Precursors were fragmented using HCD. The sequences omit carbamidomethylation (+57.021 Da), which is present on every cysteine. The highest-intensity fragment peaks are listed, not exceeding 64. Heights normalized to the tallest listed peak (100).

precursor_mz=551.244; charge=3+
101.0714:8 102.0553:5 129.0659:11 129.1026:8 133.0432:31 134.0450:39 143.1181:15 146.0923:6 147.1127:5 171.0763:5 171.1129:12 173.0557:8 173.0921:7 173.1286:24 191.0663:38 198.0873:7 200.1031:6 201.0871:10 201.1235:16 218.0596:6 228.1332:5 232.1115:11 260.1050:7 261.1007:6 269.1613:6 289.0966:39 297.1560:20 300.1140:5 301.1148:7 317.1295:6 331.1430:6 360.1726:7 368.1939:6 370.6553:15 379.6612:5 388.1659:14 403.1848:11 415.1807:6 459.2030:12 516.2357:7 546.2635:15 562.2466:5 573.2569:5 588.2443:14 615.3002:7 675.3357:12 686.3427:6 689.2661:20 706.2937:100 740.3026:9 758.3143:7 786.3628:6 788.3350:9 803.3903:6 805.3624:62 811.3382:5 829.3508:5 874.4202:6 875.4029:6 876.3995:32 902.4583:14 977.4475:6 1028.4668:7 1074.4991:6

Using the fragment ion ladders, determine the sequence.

The neutral mass of the precursor (m/z 551.244, 3+) is 1650.710 Da.

We read the y series from the C-terminus, starting from water plus a proton (19.018):
y1 134.0450: +115.0272 = D
y2 191.0663: +57.0213 = G
y? 546.2635: +355.1972 = a gap that this step does not resolve
y? 706.2937: +160.0302 = C(+57.02)
y? 805.3624: +99.0687 = V
y? 876.3995: +71.0371 = A
y? 977.4475: +101.0480 = T
Going from the last y ion to the whole peptide (MH+): 674.27 = a gap that this step does not resolve

b series, read from the N-terminus, beginning at a proton (1.007):
b? 129.0659: +128.0586 = a gap that fits Q, or A + G (order open)
b? 289.0966: +160.0307 = C(+57.02)
b? 388.1659: +99.0693 = V
b? 459.2030: +71.0371 = A
b? 588.2443: +129.0413 = E

b 588.2443 plus y 977.4475 differs from the neutral mass plus two protons by 87.03 = S

Sequence with mass gaps: {128.0586}CVAESTAVC{355.1972}GD.

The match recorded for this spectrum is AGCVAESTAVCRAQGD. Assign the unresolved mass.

The gap of 128.0586 is AG, calculated 128.059.
The gap of 355.1972 is RAQ, calculated 355.197.
Peptide mass: 1650.709 Da (calculated).

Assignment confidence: almost certain, 99%
What each peak is: a2 101.0714; imm E 102.0553; b2 129.0659; imm C(cam) 133.0432; y1 134.0450; VA-CO internal 143.1181; VA internal 171.1129; y2-H2O 173.0557; TA internal 173.0921; y2 191.0663; AQ internal 200.1031; AE internal 201.0871; GC internal 218.0596; CV-CO internal 232.1115; CV internal 260.1050; a3 261.1007; b3 289.0966; y3-H2O 301.1148; GCV internal 317.1295; CVA internal 331.1430; a4 360.1726; b4 388.1659; y7++ 403.1848; b5 459.2030; CRAQ internal 516.2357; y5 546.2635; b6 588.2443; y6-NH3 689.2661; y6 706.2937; b8-H2O 758.3143; y7-NH3 788.3350; y7 805.3624; b9-H2O 829.3508; y8 876.3995; y9 977.4475